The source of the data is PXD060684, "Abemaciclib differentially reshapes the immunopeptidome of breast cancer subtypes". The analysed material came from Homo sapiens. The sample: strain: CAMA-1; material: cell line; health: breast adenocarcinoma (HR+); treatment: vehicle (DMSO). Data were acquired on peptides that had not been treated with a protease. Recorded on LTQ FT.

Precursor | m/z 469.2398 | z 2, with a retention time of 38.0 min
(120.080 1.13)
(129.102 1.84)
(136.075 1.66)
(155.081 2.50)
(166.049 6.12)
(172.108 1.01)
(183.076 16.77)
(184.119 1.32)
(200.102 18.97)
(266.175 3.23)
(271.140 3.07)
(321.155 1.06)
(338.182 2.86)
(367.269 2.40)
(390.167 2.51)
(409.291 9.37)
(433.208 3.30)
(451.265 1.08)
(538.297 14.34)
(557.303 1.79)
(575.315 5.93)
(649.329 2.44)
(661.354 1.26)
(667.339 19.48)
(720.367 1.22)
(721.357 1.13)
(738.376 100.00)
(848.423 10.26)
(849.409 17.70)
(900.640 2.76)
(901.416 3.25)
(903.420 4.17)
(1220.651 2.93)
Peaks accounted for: {"136.075": "immonium Y", "172.108": "a(2)", "183.076": "b(2)-NH3", "200.102": "b(2)", "271.140": "b(3)", "321.155": "y(2)-NH3", "338.182": "y(2)", "451.265": "y(3)", "538.297": "y(4)", "649.329": "y(5)-H2O", "667.339": "y(5)", "720.367": "y(6)-H2O", "721.357": "y(6)-NH3", "738.376": "y(6)", "848.423": "y(7)-H2O", "849.409": "y(7)-NH3"}
Matches:
1) AQAESLRY (very high, 99%)
Mods: none | Chemical formula: C40H64N12O14 | Theoretical neutral mass: 936.4665 Da | Explained intensity: 79% | Bonds covered: 5 of 7 | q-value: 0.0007 | Source protein: Small ribosomal subunit protein uS3 (RPS3, P23396) | Location: 100-107 | Protein's organism: Homo sapiens | Observed mass: 936.465 Da | Order taken from the database: A1-Q2, R7-Y8